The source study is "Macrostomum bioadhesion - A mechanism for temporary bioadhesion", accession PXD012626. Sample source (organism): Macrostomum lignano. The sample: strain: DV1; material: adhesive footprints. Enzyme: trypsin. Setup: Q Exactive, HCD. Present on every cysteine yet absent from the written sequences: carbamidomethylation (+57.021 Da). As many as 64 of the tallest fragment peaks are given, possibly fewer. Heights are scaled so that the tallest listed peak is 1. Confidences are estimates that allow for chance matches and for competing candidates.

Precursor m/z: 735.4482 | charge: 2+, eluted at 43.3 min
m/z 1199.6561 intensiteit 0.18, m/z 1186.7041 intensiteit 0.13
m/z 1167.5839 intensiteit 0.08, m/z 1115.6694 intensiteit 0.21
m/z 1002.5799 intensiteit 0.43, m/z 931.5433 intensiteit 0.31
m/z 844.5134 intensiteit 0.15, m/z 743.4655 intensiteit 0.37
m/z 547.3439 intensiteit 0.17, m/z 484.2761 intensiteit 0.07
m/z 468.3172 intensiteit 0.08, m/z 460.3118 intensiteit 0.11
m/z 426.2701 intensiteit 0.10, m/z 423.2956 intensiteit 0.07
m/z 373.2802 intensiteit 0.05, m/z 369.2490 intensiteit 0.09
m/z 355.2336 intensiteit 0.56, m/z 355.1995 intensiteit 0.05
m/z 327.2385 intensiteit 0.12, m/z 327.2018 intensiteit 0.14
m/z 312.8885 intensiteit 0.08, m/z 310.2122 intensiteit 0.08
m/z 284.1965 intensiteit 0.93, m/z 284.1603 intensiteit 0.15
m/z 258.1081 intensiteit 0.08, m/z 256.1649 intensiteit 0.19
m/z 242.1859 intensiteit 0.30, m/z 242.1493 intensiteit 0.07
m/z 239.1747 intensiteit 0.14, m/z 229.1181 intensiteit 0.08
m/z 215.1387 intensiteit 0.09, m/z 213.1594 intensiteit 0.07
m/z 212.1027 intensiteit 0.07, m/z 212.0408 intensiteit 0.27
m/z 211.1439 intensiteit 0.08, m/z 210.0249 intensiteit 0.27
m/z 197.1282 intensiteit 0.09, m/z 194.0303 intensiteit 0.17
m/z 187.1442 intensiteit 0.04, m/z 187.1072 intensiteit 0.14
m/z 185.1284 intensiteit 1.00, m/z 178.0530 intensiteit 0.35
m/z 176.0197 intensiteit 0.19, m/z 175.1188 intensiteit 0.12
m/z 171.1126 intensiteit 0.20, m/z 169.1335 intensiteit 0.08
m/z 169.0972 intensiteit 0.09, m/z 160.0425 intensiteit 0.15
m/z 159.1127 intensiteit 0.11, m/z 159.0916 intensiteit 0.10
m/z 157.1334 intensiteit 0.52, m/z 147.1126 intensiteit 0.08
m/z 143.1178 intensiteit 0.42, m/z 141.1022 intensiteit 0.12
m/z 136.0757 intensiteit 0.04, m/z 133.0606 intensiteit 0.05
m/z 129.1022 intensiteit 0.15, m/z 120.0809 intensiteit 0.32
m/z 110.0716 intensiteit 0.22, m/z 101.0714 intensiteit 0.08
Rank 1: AIVALASTPVSSLLK
Chance of being right: 99%
Competing matches: none
Calculated monoisotopic mass: 1468.8865 Da
Error: -3.1 ppm
Cleavages seen: 11 of 14
Fragment assignments:
185.1284	b2
284.1965	b3
355.2336	b4
157.1334	a2
1002.5799	y10
143.1178	int VA-CO
743.4655	y7
931.5433	y9
242.1859	y2-H2O
1115.6694	y11
171.1126	int VA
256.1649	int ALA
547.3439	y5
284.1603	int PVS
844.5134	y8
129.1022	y1-H2O
187.1072	int VS
1186.7041	y12
327.2385	a4
460.3118	y4
159.1127	int VS-CO
197.1282	int PV
169.0972	int VS-H2O
468.3172	b5
147.1126	y1
169.1335	int PV-CO
213.1594	int IV
484.2761	int PVSSL
373.2802	y3